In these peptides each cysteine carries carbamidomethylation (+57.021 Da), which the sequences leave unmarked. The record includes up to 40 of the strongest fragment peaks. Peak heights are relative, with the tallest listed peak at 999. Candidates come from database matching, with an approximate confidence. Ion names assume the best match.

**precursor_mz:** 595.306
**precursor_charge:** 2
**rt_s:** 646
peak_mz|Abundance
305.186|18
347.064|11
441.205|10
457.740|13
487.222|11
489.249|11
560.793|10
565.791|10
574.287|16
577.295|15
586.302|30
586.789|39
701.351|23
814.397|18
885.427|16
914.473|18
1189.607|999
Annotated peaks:
y3: 305.19
y7: 701.35
y9: 914.47
y9++: 457.74
b5: 489.25
b6: 586.30
b8: 814.40
b9: 885.43
precursor-NH3++: 586.79
Possible sequences:
1. AGFGRPNNAGTK (probable)
Formula: C50H80N18O16
Explained intensity: 15%
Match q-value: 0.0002
From protein: NADH-quinone oxidoreductase subunit F (nuoF, A0A0H3C9B9)
Protein positions: 233-244
Species: Caulobacter vibrioides

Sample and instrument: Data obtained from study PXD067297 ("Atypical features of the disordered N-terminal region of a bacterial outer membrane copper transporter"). Sample: Caulobacter vibrioides NA1000. Sample details: strain: NA1000; medium: PYE. Peptides were produced with trypsin as the protease. Instrument = timsTOF Pro.